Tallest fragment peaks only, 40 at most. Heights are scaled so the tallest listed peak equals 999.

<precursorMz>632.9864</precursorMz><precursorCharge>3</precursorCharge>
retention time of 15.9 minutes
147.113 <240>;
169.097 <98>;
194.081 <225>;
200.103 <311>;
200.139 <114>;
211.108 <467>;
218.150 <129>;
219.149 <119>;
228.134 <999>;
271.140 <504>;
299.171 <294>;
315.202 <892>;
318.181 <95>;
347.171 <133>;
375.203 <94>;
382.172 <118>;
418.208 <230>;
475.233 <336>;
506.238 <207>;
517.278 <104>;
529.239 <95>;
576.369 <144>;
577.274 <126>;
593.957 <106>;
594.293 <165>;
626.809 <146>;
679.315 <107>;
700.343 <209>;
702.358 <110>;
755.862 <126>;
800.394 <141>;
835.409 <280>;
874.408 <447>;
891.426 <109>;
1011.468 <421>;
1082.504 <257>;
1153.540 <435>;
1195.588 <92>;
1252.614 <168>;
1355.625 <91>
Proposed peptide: VQAAQFVAAHGDQVC(+57.02)PAK
Confidence in the match: 0.99
Alternatives: none
Chemical formula: C82H129N25O25S; Explained intensity: 84%; Bonds covered: 13 of 17; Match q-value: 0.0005; Protein: Alkyl hydroperoxide reductase C (ahpC, L7VM01); Species: Thermoclostridium stercorarium; Observed mass: 1895.937 Da; Order not fixed by the main ion series: V1-Q2, A4-Q5, G11-D12, Q13-V14
Fragment ions: {"y1+": 147.113, "y2+": 218.150, "y3+": 315.202, "y4+": 475.233, "y6+": 702.358, "y8+": 874.408, "y9+": 1011.468, "y9++": 506.238, "y10+": 1082.504, "y11+": 1153.540, "y11++": 577.274, "y12+": 1252.614, "y12++": 626.809, "y13++": 700.343, "y16++": 835.409, "b2+": 228.134, "b3+": 299.171, "b12+": 1195.588, "y14-NH3++": 755.862, "b2-NH3+": 211.108, "a2+": 200.139, "PA internal": 169.097, "QA internal": 200.103, "QAA internal": 271.140, "FVA internal": 318.181, "AQF internal": 347.171, "QFV internal": 375.203, "AAQF internal": 418.208}

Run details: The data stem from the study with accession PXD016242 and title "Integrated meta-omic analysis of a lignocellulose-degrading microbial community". The sample: organism: SEM1b microbial consortium (Ruminiclostridium thermocellum, Coprothermobacter proteolyticus, Methanothermobacter thermautotrophicus and others); material: cells from culture; medium: spruce cellulose medium; time: 13 h. Enzyme used for proteolysis: trypsin. Acquired on Q Exactive with HCD.